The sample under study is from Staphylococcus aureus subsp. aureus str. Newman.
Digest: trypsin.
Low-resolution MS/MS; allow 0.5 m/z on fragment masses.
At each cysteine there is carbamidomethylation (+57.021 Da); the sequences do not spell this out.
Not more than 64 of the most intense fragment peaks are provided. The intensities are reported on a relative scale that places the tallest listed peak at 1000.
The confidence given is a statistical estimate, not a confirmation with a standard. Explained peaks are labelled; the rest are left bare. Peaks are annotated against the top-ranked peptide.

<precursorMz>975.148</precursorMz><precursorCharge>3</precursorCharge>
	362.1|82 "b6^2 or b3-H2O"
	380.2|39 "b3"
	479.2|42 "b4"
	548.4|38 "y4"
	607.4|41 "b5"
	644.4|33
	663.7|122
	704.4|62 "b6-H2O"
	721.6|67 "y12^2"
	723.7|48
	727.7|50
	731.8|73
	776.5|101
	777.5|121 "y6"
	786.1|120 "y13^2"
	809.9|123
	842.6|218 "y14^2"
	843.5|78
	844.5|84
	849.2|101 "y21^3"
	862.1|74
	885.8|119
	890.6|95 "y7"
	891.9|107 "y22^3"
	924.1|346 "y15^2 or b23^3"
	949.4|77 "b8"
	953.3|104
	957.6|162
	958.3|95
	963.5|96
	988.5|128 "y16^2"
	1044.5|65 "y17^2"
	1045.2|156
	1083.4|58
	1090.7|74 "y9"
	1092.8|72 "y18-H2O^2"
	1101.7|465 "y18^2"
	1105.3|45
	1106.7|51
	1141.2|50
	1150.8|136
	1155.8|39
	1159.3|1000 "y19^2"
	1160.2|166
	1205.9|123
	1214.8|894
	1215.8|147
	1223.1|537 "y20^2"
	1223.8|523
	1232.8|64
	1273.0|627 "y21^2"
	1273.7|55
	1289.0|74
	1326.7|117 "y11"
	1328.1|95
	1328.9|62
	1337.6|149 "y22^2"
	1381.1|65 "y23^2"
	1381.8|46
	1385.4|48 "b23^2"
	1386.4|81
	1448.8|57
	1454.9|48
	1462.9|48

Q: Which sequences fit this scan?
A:
* YSEVQDNLQYLEDHVTVINDK(+8)QEK(+8) - confident, 99%

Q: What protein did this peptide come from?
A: Septation ring formation regulator EzrA (ezrA, A6QHQ1), residues 378 to 401.

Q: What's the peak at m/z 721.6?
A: The peak at m/z 721.6 comes from y12^2, that is, the last 12 residues (DHVTVINDKQEK), charge 2+.

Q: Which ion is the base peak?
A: That's y19^2 at m/z 1159.3, in other words the last 19 residues (DNLQYLEDHVTVINDKQEK), charge 2+.

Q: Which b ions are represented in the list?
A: b3, b4, b5, b8 and b23.